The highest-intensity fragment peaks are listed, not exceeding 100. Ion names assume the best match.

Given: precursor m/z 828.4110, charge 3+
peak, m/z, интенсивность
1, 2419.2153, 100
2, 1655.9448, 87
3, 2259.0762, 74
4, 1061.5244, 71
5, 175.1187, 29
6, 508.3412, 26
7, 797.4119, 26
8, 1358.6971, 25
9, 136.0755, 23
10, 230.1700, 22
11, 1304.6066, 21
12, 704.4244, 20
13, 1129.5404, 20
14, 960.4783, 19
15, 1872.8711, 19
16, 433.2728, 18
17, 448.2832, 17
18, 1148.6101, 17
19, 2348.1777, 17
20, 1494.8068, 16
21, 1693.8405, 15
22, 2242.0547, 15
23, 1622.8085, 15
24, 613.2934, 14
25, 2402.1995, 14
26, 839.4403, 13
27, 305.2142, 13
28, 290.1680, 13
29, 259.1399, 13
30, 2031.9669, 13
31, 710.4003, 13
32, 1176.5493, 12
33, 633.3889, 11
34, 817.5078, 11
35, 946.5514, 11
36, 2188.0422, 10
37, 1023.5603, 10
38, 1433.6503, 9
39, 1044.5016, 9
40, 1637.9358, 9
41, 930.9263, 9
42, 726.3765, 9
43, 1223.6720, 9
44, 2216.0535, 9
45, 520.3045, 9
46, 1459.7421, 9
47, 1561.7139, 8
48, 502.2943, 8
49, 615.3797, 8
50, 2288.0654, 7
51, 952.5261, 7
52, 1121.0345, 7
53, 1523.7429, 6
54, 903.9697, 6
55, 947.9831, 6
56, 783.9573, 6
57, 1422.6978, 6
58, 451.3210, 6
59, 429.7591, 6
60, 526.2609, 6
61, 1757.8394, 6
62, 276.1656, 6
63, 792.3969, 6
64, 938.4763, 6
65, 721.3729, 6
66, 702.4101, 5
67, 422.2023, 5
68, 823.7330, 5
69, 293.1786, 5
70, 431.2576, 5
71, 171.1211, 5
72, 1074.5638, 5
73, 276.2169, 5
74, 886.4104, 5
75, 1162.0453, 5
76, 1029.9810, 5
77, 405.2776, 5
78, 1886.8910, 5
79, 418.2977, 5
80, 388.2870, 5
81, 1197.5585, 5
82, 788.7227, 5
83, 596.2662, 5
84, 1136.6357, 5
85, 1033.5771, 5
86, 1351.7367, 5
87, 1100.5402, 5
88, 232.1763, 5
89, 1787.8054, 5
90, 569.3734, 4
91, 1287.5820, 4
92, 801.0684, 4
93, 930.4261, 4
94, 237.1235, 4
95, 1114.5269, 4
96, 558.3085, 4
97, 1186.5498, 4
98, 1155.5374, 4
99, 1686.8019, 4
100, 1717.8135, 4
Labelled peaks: 136.0755 -> imm. Y, 175.1187 -> y1, 259.1399 -> y2-NH3, 276.1656 -> y2, 305.2142 -> tag ion, 422.2023 -> y3-NH3, 502.2943 -> b2-CH4SO, 526.2609 -> y4, 596.2662 -> y5-NH3, 613.2934 -> y5, 615.3797 -> b3-CH4SO, 702.4101 -> b4-CH4SO, 726.3765 -> y6, 797.4119 -> y7, 960.4783 -> y8, 1044.5016 -> y9-NH3, 1061.5244 -> y9, 1176.5493 -> y10, 1287.5820 -> y11-NH3, 1304.6066 -> y11, 1358.6971 -> b9-CH4SO, 1422.6978 -> b9, 1433.6503 -> y12, 1459.7421 -> b10-CH4SO, 1523.7429 -> b10, 1561.7139 -> y13, 1622.8085 -> b11-CH4SO, 1686.8019 -> b11, 1693.8405 -> b12-CH4SO, 1717.8135 -> y14, 1757.8394 -> b12, 1787.8054 -> y15-NH3, 2031.9669 -> y17
Match: [+304.2071]-M[+15.9949]NISRQEQDTYALSSYTR, probability 0.99
Mods: a TMTpro tag on the N-terminus and oxidation on M1
Molecular formula: C98[13C]7H168N28[15N]2O37S
Error: +1.2 ppm
Protein match: Acetyl-CoA acetyltransferase, mitochondrial (Acat1, Q8QZT1)
Taxon: Mus musculus
Precursor neutral mass: 2482.211 Da
Residues the ladder does not order: N2-S4, S15-Y16

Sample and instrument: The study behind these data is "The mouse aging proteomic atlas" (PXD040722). organism=Mus musculus. Conditions of this sample: strain: C57BL/6J; genotype: wild type; mixed in run: ages 6, 15, 24 and 30 months. Protease for the digest: trypsin. Acquired on Orbitrap Fusion Lumos.